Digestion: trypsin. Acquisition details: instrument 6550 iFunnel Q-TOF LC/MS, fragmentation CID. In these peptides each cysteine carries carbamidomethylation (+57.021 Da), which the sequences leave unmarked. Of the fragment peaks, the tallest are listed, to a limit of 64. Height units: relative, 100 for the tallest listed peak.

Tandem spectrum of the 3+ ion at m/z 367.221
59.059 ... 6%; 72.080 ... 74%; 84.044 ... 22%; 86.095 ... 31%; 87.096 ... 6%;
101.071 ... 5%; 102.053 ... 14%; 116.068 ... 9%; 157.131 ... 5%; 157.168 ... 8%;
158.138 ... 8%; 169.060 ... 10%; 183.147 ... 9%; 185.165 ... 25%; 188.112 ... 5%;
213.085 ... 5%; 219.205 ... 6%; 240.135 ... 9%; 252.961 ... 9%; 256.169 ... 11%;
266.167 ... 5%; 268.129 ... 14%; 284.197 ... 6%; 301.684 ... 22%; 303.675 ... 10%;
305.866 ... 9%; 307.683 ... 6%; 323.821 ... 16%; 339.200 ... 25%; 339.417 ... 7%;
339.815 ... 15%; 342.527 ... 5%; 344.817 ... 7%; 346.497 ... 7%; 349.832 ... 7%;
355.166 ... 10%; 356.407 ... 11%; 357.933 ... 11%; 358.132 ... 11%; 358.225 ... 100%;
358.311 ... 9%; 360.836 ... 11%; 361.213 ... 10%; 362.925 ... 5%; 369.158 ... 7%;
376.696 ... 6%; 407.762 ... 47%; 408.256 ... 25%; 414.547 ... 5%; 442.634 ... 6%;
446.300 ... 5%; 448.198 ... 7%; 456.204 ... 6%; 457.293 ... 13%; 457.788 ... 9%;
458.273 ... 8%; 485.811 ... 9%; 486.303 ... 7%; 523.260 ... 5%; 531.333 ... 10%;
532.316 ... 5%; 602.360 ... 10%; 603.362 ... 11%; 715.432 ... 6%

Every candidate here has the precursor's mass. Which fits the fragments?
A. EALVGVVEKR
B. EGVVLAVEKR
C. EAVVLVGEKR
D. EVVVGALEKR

B, EGVVLAVEKR.

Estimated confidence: firm
Interpreted peaks: 358.225 -> y6^2+; 72.080 -> imm V; 407.762 -> y7^2+; 86.095 -> imm L/I; 84.044 -> imm E-H2O; 301.684 -> y5^2+; 268.129 -> b3-H2O; 102.053 -> a1; 457.293 -> y8^2+; 531.333 -> y4; 169.060 -> b2-H2O; 361.213 -> prec-H2O^3+; 602.360 -> y5; 485.811 -> y9^2+; 715.432 -> y6; 284.197 -> VLA internal; 266.167 -> y4^2+